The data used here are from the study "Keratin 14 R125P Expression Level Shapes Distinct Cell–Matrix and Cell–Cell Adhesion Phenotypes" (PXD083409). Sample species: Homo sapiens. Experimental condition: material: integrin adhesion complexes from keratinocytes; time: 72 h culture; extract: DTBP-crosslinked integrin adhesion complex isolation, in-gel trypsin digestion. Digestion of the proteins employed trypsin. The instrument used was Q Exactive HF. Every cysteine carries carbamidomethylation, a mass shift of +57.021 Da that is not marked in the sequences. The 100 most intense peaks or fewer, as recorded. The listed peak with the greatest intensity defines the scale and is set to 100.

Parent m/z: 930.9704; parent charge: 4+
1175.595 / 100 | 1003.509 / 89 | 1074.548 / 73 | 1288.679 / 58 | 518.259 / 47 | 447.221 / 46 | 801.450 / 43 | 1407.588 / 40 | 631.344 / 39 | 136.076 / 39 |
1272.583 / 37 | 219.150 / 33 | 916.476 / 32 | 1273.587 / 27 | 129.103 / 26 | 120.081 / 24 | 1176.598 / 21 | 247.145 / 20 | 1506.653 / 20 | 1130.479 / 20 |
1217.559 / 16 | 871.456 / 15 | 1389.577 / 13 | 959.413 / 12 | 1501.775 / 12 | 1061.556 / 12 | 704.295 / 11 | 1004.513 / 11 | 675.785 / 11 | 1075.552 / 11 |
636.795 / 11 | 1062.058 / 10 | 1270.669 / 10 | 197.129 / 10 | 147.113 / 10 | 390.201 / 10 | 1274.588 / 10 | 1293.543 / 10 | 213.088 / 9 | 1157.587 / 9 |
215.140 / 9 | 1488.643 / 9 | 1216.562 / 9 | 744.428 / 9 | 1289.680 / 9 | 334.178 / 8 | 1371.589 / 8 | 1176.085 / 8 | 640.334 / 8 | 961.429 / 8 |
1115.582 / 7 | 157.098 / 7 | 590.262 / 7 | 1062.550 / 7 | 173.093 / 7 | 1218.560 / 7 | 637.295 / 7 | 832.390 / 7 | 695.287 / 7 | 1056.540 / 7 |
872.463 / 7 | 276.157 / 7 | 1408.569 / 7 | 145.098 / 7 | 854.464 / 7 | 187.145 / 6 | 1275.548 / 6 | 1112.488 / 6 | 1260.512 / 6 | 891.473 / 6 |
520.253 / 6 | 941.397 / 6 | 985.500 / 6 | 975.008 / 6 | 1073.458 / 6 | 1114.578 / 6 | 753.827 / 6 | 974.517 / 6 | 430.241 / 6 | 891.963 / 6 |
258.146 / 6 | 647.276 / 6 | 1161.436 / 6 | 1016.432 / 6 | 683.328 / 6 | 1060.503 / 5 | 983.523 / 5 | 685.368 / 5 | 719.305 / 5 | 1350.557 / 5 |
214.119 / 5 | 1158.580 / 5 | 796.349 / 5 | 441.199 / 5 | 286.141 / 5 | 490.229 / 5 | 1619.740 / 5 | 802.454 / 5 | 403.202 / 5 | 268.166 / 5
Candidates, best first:
1) VKGDADVSVPKLEGDLTGPSVGVEVPDVELECPDAK (prob. 90%)
Modified residues: only the fixed ones | Calculated mass: 3719.8452 Da | Precursor error: +2.0 ppm | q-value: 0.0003 | From protein: Neuroblast differentiation-associated protein AHNAK (AHNAK, Q09666) | Residues: 1869-1904 | Observed mass: 3719.852 Da | Order not fixed by the main ion series: V1-V9, P10-G18, P19-S20, V21-G22, V23-V25, P26-D27, C32-A35
Explained peaks: 129.103: y1-H2O, 147.113: y1, 268.166: b3-NH3, 286.141: int ADV, 334.178: b7-H2O²⁺, 441.199: int EVPD, 590.262: y5, 636.795: y11²⁺, 637.295: y11²⁺ 13C, 640.334: int PKLEGD, 683.328: int PDVELE, 719.305: y6, 832.390: y7, 871.456: b9, 872.463: b9 13C, 891.473: b18²⁺, 961.429: y8, 974.517: b20-H2O²⁺, 983.523: b20²⁺, 1060.503: y9, 1061.556: b22²⁺, 1062.058: b22²⁺ 13C, 1062.550: b22²⁺ 13C2, 1272.583: y11, 1273.587: y11 13C, 1274.588: y11 13C2, 1501.775: b30²⁺